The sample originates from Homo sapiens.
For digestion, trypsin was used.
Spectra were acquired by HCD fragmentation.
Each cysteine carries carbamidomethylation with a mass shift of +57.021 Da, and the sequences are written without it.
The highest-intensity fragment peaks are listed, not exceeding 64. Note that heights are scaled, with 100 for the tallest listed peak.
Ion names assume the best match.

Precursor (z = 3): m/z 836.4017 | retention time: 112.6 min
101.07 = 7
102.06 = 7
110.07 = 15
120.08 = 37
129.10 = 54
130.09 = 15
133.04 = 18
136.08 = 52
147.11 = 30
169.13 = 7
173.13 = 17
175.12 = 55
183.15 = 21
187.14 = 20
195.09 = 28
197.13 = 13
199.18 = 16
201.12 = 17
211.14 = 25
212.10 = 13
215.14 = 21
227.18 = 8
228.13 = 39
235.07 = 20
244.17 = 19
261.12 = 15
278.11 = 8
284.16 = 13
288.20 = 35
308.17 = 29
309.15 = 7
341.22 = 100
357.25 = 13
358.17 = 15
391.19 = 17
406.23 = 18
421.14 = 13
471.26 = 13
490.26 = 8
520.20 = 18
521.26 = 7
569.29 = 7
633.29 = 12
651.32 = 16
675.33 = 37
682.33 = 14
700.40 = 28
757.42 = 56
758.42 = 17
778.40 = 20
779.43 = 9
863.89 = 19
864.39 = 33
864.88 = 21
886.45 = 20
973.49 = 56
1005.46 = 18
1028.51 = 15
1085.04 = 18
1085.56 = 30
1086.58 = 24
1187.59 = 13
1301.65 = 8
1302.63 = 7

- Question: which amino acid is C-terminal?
  That is arginine (R).

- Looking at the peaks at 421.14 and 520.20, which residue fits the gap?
  The peaks are 99.06 apart, matching valine (V) with residue mass 99.07.

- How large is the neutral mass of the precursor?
  2506.183 Da, calculated as (m/z − 1.00728) × 3.

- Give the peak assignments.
  175.12 [y1 +R]; 391.19 [y3 +SE]; 490.26 [y4 +V]; 700.40 [y6 +PI]; 757.42 [y7 +G]; 973.49 [y9 +SE]; 1086.58 [y10 +I]; 235.07 [b2 +SM[Oxidation]]; 421.14 [b4 +AD]; 520.20 [b5 +V]; 633.29 [b6 +L]; 569.29 [b6-64]; 278.11 [a3]; 102.06 [immonium E]

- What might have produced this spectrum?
  SM[Oxidation]ADVLGDGGNSSLTISEGPIVSER [99%]

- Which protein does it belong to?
  Protein ELYS (AHCTF1, Q8WYP5), residues 1452 to 1476.

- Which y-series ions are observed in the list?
  y1, y3, y4, y6, y7, y9 and y10.

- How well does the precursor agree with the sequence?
  Taking 836.4025 as the calculated m/z, the error equals -1.0 ppm.